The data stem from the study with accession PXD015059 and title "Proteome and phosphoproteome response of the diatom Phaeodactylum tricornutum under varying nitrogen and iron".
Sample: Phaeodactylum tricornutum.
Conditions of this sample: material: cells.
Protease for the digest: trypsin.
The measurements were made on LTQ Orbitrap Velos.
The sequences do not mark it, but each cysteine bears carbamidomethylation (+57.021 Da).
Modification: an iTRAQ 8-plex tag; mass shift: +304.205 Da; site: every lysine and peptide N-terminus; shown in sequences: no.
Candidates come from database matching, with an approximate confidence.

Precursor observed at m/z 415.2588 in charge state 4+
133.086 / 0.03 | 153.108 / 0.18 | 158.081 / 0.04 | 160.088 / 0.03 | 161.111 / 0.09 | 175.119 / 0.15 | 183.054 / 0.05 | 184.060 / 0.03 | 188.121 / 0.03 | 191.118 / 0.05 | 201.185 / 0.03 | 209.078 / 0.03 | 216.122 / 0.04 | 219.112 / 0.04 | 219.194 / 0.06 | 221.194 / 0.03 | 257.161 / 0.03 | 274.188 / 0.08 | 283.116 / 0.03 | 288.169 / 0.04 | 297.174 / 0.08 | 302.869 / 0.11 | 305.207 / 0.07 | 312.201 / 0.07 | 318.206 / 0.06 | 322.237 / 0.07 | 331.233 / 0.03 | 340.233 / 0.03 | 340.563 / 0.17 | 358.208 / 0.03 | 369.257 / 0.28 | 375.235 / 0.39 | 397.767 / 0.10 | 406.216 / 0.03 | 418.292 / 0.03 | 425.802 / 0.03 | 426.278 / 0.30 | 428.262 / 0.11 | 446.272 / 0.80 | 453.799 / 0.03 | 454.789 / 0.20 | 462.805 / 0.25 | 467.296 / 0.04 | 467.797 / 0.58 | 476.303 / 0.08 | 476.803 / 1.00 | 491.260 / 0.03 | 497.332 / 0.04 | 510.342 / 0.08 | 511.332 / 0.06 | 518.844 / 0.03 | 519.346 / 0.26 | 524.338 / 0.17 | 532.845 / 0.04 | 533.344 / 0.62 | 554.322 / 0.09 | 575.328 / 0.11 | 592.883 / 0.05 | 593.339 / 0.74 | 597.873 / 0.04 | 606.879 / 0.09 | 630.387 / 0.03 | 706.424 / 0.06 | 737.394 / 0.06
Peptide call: KGGTLFATVR
Match confidence: 99%
Modified residues: only the fixed ones | Bond coverage: 9 of 9 | Organism: Phaeodactylum tricornutum
Ion assignments:
y1 175.119
y3^2 188.121
internal-FA-CO 191.118
internal-FA 219.112
y2-NH3 257.161
y2 274.188
y5-H2O^2 288.169
y5^2 297.174
y3-NH3 358.208
b1^2 369.257
y3 375.235
b2^2 397.767
b3^2 426.278
y4-H2O 428.262
y4 446.272
b4-H2O^2 467.797
b4^2 476.803
b5-H2O^2 524.338
b5^2 533.344
y5-H2O 575.328
y5 593.339
b6-H2O^2 597.873
b6^2 606.879
y6 706.424